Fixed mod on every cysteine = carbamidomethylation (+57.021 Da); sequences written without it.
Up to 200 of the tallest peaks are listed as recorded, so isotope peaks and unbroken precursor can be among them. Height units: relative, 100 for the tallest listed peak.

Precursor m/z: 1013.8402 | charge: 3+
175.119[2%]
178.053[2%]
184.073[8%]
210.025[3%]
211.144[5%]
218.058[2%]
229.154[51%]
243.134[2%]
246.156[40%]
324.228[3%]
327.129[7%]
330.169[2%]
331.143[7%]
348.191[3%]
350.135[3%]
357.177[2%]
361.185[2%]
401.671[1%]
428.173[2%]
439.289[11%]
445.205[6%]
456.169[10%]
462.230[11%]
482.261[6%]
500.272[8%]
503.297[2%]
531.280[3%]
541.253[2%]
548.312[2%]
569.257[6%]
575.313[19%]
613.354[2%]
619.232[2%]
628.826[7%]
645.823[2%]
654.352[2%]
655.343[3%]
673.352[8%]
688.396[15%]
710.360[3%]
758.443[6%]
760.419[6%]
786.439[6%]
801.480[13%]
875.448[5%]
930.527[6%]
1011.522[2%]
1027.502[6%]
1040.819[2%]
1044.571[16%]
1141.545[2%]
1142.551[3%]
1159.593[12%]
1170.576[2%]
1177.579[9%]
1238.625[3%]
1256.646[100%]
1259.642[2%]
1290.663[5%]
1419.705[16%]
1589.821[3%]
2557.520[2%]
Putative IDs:
* IGLSELFDSTNLCGLYPDNELLLTDAR	confident, 99%
PTMs: only the fixed ones; Molecular formula: C133H211N33O46S; Monoisotopic mass: 3038.4907 Da; Error: +2.7 ppm; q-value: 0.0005; Source protein: Plasma protease C1 inhibitor (LOC106602690, A0A1S3RGH0); Residues: 529-555; Observed mass: 3038.499 Da; Order not shown by the fragments: I1-E5, S9-N11, G14-L15
Matched peaks: y1 +R (175.119) | y2 +A (246.156) | y3 +D (361.185) | y4 +T (462.230) | y5 +L (575.313) | y6 +L (688.396) | y7 +L (801.480) | y8 +E (930.527) | y9 +N (1044.571) | y10 +D (1159.593) | y11 +P (1256.646) | y11 2+ (628.826) | y12 +Y (1419.705) | y12 2+ (710.360) | y14 +GL (1589.821) | b5 (500.272) | b6 +L (613.354) | b7 +F (760.419) | b8 +D (875.448) | b11 +STN (1177.579) | b12 +L (1290.663) | y4-NH3 (445.205) | y10-NH3 (1142.551) | y11-H2O (1238.625) | b5-H2O (482.261) | CG internal (218.058) | EL internal (243.134) | PDN internal (327.129) | LCG internal (331.143) | FDS internal (350.135) | NEL internal (357.177) | PDNE internal (456.169) | PDNEL internal (569.257)

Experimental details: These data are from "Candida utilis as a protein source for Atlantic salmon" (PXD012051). The origin of the sample is Salmo salar. The sample: material: blood plasma. Cleavage enzyme: trypsin. Data acquired on Q Exactive.